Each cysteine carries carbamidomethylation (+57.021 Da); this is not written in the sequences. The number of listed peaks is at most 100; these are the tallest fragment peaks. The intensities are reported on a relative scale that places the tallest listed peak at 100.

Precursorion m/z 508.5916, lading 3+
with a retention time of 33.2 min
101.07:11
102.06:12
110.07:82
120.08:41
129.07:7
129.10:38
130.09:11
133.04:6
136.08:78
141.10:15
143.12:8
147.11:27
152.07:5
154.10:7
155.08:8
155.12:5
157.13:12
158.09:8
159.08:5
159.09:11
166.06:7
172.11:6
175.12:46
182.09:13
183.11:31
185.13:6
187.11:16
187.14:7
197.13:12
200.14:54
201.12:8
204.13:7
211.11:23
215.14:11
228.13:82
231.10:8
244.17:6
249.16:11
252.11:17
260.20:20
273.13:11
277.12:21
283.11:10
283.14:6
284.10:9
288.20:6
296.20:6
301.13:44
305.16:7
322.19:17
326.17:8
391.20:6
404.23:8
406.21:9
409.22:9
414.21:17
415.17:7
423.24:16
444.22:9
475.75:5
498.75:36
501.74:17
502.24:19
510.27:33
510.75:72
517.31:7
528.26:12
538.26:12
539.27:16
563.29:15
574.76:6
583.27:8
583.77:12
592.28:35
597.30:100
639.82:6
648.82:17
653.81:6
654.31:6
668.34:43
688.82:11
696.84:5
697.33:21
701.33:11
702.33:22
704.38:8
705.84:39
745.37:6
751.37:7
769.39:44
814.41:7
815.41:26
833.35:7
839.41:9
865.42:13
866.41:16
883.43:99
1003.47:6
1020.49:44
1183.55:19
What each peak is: 175.12 y1+, 322.19 y2+, 423.24 y3+, 510.27 y4+, 597.30 y5+, 668.34 y6+, 769.39 y7+, 883.43 y8+, 1020.49 y9+, 510.75 y9++, 1183.55 y10+, 592.28 y10++, 648.82 y11++, 705.84 y12++, 228.13 b2+, 158.09 y1-NH3+, 305.16 y2-NH3+, 406.21 y3-NH3+, 751.37 y7-H2O+, 865.42 y8-H2O+, 866.41 y8-NH3+, 1003.47 y9-NH3+, 501.74 y9-H2O++, 502.24 y9-NH3++, 583.27 y10-H2O++, 583.77 y10-NH3++, 639.82 y11-H2O++, 696.84 y12-H2O++, 697.33 y12-NH3++, 211.11 b2-NH3+, 839.41 b7-NH3+, 498.75 b9-H2O++, 200.14 a2+, 159.08 AS internal, 252.11 HN internal, 273.13 YH-CO internal, 301.13 YH internal, 391.20 NIY internal, 414.21 IYH internal, 415.17 YHN internal, 528.26 NIYH internal, 110.07 immonium H, 120.08 immonium F, 136.08 immonium Y
Likeliest peptide: INIYHNTASSTFR
Confidence: 99%
Modifications: none | Mass error: +0.1 ppm | Cleavages seen: 12 of 12 | Source protein: Ena/VASP-like protein (Evl, P70429) | Species: Mus musculus | Observed mass: 1522.753 Da | Residues the ladder does not order: none
Likely co-fragmented peptide: QALYEYAR (2+), giving 409.22 y3+, 538.26 y4+, 701.33 y5+, 814.41 y6+

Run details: The sample was taken from Mus musculus. Recorded for this sample: strain: T. gondii ME49 expressing GFP and luciferase; material: bone marrow-derived dendritic cells; treatment: Toxoplasma gondii infection; time: 2 h post-infection. Proteolytic enzyme: trypsin. MS instrument: Q Exactive HF | fragmentation: HCD.